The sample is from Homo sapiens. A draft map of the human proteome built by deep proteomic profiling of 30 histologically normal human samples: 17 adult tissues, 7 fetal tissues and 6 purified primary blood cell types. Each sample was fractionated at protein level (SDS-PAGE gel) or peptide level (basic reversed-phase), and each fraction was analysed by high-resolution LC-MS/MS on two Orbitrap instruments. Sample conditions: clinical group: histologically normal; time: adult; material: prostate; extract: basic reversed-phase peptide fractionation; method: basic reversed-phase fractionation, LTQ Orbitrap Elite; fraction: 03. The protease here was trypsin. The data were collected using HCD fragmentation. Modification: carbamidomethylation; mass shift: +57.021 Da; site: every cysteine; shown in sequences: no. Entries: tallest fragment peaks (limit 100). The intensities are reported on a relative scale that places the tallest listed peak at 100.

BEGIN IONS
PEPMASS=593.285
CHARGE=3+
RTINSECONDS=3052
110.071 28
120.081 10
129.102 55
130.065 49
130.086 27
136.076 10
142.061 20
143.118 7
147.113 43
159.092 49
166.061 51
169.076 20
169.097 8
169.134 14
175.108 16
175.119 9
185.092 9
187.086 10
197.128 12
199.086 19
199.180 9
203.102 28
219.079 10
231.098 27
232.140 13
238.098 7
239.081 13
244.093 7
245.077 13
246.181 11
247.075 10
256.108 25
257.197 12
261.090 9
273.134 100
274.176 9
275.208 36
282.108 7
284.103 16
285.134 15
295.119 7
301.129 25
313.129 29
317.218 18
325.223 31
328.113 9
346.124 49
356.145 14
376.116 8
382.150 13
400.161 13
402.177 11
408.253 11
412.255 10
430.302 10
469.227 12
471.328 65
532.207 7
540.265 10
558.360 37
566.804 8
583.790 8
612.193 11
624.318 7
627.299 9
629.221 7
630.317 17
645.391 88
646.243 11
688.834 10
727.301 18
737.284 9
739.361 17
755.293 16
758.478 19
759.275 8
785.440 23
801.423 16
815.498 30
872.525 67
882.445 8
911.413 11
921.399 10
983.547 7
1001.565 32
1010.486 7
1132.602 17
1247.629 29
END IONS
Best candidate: NWTEDMEGGISSPVKK (high)
Modified residues: none
Formula: C76H120N20O27S
Theoretical neutral mass: 1776.8352 Da
Share of listed intensity explained: 63%
Bond coverage: 13 of 15
Source protein: Nuclear factor 1 C-type (NFIC, P08651)
Protein positions: 312-327
Observed mass: 1776.833 Da
Stretches of unproven order: N1-W2, P13-V14
Matched peaks: y(1)+ at 147.113, y(2)+ at 275.208, y(4)+ at 471.328, y(5)+ at 558.360, y(6)+ at 645.391, y(7)+ at 758.478, y(8)+ at 815.498, y(8)++ at 408.253, y(9)+ at 872.525, y(10)+ at 1001.565, y(11)+ at 1132.602, y(11)++ at 566.804, y(12)+ at 1247.629, y(12)++ at 624.318, y(13)++ at 688.834, y(14)++ at 739.361, b(2)+ at 301.129, b(3)+ at 402.177, b(5)+ at 646.243, y(1)-H2O+ at 129.102, y(1)-NH3+ at 130.086, y(2)-H2O+ at 257.197, y(10)-H2O+ at 983.547, b(2)-NH3+ at 284.103, b(5)-NH3+ at 629.221, b(6)-H2O+ at 759.275, a(2)+ at 273.134, internal-PV-CO at 169.134, internal-SP at 185.092, internal-PV at 197.128, internal-TE-CO at 203.102, internal-DM-CO at 219.079, internal-TE at 231.098, internal-EGG at 244.093, internal-ED at 245.077, internal-DM at 247.075, internal-ME at 261.090, internal-PVK at 325.223, internal-TED-H2O at 328.113, internal-TED at 346.124, internal-EDM at 376.116, internal-SPVK at 412.255, internal-WTED at 532.207, immonium W at 159.092